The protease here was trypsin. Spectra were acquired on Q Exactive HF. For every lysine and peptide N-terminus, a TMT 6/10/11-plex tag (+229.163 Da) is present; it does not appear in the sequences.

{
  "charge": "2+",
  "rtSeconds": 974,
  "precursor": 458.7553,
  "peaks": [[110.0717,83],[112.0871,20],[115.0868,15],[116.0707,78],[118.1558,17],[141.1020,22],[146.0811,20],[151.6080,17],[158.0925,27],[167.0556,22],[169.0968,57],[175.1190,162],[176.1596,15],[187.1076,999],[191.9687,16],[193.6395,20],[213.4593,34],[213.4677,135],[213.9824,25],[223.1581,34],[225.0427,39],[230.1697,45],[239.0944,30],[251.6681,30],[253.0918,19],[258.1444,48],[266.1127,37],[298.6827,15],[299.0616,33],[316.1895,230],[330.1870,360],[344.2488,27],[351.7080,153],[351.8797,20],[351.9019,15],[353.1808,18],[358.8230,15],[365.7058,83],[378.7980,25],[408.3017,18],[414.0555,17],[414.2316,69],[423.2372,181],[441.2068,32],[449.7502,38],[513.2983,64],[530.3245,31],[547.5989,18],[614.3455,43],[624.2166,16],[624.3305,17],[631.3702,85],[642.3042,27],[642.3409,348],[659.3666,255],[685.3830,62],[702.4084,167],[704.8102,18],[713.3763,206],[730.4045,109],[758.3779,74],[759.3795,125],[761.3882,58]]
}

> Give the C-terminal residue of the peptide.
Alanine (A)

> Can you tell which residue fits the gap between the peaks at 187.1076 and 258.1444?
Gap 71.0368: alanine (A), residue mass 71.0371.

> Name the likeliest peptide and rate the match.
RSGEAPA
Assignment confidence: almost certain

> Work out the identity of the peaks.
112.0871  Imm-R-NH3
169.0968  y2-H2O
187.1076  y2
230.1697  whole tag
258.1444  y3
330.1870  b4^2
365.7058  b5^2
414.2316  b6^2
449.7502  precursor-H2O^2
513.2983  b3-NH3
530.3245  b3
631.3702  a4
642.3409  b4-NH3
659.3666  b4
702.4084  a5
713.3763  b5-NH3
730.4045  b5

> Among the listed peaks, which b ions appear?
b3, b4, b5 and b6.

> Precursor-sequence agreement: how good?
Calc. m/z 458.7561, error -1.8 ppm.

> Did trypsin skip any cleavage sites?
The enzyme failed to cut after R1, giving a count of 1.